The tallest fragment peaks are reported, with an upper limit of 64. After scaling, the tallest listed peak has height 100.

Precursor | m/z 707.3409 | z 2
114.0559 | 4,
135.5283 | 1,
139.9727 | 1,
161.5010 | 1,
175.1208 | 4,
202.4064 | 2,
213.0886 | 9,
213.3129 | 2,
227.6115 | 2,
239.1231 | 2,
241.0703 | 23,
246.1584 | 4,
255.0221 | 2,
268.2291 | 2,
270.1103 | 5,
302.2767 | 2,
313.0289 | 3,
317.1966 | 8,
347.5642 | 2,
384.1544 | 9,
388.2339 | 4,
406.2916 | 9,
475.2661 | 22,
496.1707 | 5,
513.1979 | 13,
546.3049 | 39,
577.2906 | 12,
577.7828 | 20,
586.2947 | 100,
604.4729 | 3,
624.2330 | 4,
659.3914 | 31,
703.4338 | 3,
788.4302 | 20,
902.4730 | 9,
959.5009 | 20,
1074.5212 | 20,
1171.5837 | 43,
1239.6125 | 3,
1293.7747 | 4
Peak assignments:
175.12	y1
246.16	y2
317.20	y3
388.23	y4
475.27	y5
546.30	y6
659.39	y7
788.43	y8
902.47	y9
959.50	y10
Proposed sequence: (ac)-EPWGNELASAAAR, highly likely, 90%
Calculated monoisotopic mass: 1412.6684 Da; Backbone bonds with an ion: 10 of 12; Residues whose order the peaks leave open: E1-W3

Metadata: Source species: Homo sapiens. Tandem mass spectra were obtained by HCD.